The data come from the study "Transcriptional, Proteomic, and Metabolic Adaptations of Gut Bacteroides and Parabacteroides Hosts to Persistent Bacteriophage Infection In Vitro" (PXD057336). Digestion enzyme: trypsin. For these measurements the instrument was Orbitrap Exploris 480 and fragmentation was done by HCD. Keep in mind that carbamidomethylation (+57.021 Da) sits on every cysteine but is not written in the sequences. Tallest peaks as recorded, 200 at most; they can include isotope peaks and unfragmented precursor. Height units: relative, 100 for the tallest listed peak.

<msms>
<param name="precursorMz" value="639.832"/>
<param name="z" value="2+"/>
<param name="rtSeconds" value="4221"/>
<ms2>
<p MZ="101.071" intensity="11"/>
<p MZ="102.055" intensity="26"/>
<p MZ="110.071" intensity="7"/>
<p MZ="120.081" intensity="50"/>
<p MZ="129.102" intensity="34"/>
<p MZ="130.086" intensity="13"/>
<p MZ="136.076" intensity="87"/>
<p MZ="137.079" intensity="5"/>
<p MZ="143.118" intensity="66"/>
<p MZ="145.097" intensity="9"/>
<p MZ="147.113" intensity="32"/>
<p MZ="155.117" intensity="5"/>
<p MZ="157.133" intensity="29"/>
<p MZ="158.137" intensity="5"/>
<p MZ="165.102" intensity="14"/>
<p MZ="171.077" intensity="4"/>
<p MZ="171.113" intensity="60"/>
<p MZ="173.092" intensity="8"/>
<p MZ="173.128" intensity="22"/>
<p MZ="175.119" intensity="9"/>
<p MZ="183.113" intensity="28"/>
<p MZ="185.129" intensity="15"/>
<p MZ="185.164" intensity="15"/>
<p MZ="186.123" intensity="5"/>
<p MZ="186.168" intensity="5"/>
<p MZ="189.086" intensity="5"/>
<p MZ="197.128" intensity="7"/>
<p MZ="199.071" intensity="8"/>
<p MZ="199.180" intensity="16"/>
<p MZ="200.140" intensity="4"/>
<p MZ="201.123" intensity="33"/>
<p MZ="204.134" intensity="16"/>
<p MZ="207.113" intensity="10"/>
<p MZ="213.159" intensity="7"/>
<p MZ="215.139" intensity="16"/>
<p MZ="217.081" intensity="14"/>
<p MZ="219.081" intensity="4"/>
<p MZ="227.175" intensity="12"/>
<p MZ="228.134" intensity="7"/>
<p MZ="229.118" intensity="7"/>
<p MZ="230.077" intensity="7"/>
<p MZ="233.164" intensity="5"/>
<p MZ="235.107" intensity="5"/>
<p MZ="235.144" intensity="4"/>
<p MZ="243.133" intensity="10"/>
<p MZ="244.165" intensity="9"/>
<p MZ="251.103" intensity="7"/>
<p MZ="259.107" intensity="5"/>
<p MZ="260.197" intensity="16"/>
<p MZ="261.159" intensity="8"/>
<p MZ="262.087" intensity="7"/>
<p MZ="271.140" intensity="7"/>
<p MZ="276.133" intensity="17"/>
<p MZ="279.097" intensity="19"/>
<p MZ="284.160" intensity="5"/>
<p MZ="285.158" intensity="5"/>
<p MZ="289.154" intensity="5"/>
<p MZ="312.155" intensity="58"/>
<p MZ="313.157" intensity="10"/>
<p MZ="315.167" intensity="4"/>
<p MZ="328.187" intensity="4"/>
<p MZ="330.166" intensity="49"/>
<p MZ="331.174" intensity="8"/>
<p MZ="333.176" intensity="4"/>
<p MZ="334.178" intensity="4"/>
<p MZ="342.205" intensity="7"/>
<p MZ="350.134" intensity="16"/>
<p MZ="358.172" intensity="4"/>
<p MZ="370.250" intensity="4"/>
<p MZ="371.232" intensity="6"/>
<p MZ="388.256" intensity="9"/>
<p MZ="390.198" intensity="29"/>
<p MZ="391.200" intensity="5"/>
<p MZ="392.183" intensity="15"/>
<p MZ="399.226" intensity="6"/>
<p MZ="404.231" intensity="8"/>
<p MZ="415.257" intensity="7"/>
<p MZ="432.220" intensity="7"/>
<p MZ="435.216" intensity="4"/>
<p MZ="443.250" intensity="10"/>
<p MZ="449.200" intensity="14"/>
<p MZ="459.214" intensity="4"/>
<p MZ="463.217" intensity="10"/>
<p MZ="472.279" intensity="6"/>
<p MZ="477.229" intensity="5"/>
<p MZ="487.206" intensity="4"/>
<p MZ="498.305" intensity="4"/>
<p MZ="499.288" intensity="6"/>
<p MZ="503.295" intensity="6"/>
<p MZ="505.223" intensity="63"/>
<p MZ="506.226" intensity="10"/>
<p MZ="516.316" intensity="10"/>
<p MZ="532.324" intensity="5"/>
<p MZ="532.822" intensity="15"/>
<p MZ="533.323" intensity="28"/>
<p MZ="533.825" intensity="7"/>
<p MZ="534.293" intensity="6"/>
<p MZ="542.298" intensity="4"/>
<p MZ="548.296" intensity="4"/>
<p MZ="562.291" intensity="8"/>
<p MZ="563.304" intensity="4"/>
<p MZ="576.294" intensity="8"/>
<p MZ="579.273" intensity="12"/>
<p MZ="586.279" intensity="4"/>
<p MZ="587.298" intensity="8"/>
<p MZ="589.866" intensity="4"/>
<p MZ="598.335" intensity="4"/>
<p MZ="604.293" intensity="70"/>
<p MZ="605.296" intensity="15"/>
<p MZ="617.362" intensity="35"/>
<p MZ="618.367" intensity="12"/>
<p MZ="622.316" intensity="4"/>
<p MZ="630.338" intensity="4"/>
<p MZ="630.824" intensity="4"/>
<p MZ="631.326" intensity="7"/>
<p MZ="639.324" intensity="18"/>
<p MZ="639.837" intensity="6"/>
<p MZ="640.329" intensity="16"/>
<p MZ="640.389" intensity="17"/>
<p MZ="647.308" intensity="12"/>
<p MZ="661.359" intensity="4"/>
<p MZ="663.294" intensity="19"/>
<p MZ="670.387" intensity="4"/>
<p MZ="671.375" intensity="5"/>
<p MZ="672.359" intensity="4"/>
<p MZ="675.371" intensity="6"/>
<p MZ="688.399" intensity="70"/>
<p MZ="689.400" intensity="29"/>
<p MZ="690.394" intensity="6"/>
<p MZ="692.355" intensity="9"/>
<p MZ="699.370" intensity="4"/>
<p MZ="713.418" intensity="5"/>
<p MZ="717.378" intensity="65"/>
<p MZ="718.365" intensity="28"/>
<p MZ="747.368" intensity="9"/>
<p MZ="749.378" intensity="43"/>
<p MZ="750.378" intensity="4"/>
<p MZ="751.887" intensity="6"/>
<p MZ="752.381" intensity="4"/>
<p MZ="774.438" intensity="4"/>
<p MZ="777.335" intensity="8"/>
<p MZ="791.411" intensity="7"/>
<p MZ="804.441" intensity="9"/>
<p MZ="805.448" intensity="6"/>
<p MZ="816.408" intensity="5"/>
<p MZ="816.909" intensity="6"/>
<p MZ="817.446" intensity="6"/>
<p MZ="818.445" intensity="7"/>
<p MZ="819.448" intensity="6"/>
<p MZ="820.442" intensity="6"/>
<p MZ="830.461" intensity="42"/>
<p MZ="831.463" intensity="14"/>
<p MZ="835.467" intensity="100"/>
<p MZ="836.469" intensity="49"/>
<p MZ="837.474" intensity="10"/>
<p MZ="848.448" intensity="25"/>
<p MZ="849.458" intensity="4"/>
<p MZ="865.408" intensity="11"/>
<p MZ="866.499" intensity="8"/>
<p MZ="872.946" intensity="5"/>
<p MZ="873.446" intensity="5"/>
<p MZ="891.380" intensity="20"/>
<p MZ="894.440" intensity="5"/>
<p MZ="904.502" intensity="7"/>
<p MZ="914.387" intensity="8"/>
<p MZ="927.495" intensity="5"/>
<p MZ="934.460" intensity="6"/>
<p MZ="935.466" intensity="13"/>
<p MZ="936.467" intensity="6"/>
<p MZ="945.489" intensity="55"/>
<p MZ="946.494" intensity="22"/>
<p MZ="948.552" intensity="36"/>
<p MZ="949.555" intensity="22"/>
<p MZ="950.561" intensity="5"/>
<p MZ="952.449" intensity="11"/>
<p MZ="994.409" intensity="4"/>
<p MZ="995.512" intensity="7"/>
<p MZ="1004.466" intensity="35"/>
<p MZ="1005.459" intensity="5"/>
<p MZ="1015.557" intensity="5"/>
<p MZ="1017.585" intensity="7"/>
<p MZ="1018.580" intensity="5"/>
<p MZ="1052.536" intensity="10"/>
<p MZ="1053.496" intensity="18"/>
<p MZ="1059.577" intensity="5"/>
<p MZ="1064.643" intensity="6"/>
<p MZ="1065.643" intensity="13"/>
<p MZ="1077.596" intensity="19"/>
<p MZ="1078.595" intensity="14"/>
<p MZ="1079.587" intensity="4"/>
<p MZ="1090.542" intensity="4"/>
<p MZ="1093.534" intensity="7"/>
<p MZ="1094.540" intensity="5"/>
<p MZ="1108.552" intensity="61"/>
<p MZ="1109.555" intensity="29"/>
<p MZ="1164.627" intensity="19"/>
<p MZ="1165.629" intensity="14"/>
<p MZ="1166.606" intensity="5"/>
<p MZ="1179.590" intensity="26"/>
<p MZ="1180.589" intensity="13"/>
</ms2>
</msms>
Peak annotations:
ion	m/z
y1	147.113
y2	204.134
y3	333.176
y4	390.198
y5	505.223
y6	604.293
y7	717.378
y8	830.461
y9	945.489
y10	1108.552
y11	1179.590
b2	171.113
b3	334.178
b4	449.200
b5	562.291
b6	675.371
b7	774.438
y1-H2O	129.102
y1-NH3	130.086
y2-H2O	186.123
y3-H2O	315.167
y6-H2O	586.279
y7-H2O	699.370
y10-H2O	1090.542
a2	143.118
a5	534.293
p-H2O++	630.824
int LVN(+0.98)	328.187
int DLL	342.205
int AYD	350.134
int YDL	392.183
int AYDL	463.217
Imm-E	102.055
Imm-Y	136.076
Imm-Y isotope	137.079
y4 isotope	391.200
y5 isotope	506.226
y6 isotope	605.296
y8 isotope	831.463
y9 isotope	946.494
y10 isotope	1109.555
y11 isotope	1180.589
Assignment: VAYDLLVN(+0.98)GEGK
Confidence in the match: 0.99
Other candidates: n/a
Modifications: deamidation on N8
Chemical formula: C57H91N13O20
Monoisotopic mass: 1277.6503 Da
Share of listed intensity explained: 34%
Bonds covered: 11 of 11
Taxon: Bacteroides intestinalis
Stretches of unproven order: none